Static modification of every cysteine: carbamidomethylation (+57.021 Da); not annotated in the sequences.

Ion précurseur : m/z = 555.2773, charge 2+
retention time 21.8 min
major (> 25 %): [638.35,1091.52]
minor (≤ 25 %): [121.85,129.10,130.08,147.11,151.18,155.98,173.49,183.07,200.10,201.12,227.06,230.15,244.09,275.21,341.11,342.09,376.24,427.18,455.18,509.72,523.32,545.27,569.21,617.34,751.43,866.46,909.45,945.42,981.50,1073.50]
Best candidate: QDDIDFTKK
Conf.: high, 99%
Not ruled out: none in contention
Mods: none
Molecular formula: C48H76N12O18
Calculated monoisotopic mass: 1108.5401 Da
Explained intensity: 39%
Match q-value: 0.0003
Protein: LP18708p (nocte, Q9W2U7)
Protein positions: 570-578
Measured neutral mass: 1108.540 Da
Peak identities: 147.11 (y1), 275.21 (y2), 523.32 (y4), 638.35 (y5), 751.43 (y6), 866.46 (y7), 981.50 (y8), 244.09 (b2), 129.10 (y1-18), 130.08 (y1-17), 227.06 (b2-17), 341.11 (b3-18), 342.09 (b3-17), 455.18 (b4-17), 569.21 (b5-18), 945.42 (b8-18)

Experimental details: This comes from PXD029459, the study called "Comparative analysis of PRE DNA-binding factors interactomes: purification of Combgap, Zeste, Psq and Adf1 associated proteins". The sample originates from Drosophila melanogaster. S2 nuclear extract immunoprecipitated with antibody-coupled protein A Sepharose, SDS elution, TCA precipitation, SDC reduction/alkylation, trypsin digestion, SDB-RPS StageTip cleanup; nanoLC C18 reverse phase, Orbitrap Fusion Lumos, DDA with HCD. Sample details: strain: S2 cells; material: nuclear extract; extract: immunoprecipitation eluate. Protease for the digest: trypsin. Analysis was carried out on Orbitrap Fusion Lumos.